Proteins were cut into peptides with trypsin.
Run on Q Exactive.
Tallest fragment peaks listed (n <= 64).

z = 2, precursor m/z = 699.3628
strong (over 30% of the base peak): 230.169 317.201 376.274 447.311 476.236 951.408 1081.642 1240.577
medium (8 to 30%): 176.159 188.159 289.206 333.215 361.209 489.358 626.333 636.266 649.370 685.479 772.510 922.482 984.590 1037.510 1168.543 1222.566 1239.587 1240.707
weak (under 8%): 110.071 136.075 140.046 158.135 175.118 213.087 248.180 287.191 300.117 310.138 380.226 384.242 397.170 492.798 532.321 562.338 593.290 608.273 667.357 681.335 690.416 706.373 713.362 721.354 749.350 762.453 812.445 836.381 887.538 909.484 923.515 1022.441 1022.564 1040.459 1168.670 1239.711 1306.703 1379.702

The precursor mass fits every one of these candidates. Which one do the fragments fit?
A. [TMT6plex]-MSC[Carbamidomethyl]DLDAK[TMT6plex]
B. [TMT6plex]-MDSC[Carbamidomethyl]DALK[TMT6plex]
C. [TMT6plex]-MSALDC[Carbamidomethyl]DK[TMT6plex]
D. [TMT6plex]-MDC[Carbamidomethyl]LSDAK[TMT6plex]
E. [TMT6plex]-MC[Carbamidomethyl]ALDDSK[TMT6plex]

[TMT6plex]-MDC[Carbamidomethyl]LSDAK[TMT6plex], listed as D. The matched b and y ions number 9 for A, 7 for B, 4 for C, 14 for D and 4 for E.

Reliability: 99%
Fragment ions: 376.274 [y_1], 447.311 [y_2], 562.338 [y_3], 649.370 [y_4], 762.453 [y_5], 922.482 [y_6], 1037.510 [y_7], 361.209 [b_1], 476.236 [b_2], 636.266 [b_3], 749.350 [b_4], 836.381 [b_5], 951.408 [b_6], 1022.441 [b_7], 333.215 [a_1], 608.273 [a_3], 721.354 [a_4], 230.169 [intact tag]